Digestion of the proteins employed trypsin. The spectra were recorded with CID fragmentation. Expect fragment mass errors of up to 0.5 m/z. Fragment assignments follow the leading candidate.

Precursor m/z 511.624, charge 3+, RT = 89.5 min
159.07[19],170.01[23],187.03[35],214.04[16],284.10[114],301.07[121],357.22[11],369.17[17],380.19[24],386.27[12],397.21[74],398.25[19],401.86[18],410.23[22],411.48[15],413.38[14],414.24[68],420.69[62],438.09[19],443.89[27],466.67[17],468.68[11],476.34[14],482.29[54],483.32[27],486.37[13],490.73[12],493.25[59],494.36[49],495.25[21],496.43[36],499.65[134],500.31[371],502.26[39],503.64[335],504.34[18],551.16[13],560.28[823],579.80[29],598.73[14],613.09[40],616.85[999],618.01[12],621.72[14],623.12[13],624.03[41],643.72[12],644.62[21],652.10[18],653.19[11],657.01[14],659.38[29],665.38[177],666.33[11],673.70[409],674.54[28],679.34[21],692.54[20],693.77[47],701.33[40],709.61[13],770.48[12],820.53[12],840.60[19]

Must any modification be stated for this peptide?
Yes. Modification(s): a heavy SILAC label on R5 and a heavy SILAC label on R12.

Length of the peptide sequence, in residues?
12 residues.

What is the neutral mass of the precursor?
By the relation M = (m/z − 1.00728) × 3, M is 1531.850 Da.

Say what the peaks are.
499.65 is y4; 503.64 is y8++; 560.28 is y9++ +I; 616.85 is y10++ +I; 673.70 is y11++ +N; 301.07 is b2 +WN; 414.24 is b3 +I; 284.10 is b2-NH3

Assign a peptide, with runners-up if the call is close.
WNIIR(+10)PPFNVTR(+10) 0.99

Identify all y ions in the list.
y4, y8, y9, y10 and y11.

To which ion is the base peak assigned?
What appears at m/z 616.85 is y10++, namely the last 10 residues (IIRPPFNVTR), charge 2+.

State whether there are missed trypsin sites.
Zero.